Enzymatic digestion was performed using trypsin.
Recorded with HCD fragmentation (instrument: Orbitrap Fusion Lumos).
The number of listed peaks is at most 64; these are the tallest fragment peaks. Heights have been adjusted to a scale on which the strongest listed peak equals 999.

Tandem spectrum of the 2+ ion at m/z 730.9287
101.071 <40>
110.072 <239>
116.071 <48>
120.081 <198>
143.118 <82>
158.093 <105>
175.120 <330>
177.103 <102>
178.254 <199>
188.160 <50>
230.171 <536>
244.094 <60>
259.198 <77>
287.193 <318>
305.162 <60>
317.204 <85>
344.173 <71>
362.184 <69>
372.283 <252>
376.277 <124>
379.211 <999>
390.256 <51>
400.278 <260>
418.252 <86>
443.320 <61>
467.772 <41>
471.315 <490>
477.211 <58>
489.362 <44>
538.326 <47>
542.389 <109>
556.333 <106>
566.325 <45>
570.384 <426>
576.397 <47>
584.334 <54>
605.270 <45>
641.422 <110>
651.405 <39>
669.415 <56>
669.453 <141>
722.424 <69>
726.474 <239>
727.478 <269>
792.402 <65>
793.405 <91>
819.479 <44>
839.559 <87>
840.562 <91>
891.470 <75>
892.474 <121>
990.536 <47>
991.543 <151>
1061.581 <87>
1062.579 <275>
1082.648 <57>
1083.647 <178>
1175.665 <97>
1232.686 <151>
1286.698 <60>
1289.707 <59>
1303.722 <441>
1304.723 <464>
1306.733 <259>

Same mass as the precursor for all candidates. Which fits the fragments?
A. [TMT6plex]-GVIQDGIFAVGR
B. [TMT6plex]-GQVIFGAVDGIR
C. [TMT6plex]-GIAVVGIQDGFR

[TMT6plex]-GIAVVGIQDGFR, candidate C. The matched b and y ions number 2 for A, 2 for B and 14 for C.

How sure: 99%
Assigned peaks: y(3) (379.211), cleaved tag (230.171), b(3) (471.315), b(4) (570.384), y(1) (175.120), b(1) (287.193), b(2) (400.278), a(2) (372.283), b(6) (726.474), imm F (120.081), b(5) (669.453), a(4) (542.389), y(1)-17 (158.093), b(7) iso1 (840.562), b(7) (839.559), y(10) (1061.581), a(1) (259.198), y(8) (891.470), y(3)-17 (362.184), y(7) (792.402), a(3) (443.320), y(2)-17 (305.162), internal QD (244.094), y(4)-17 (477.211), b(9) (1082.648), y(9) (990.536), y(5)-17 (605.270), imm Q (101.071)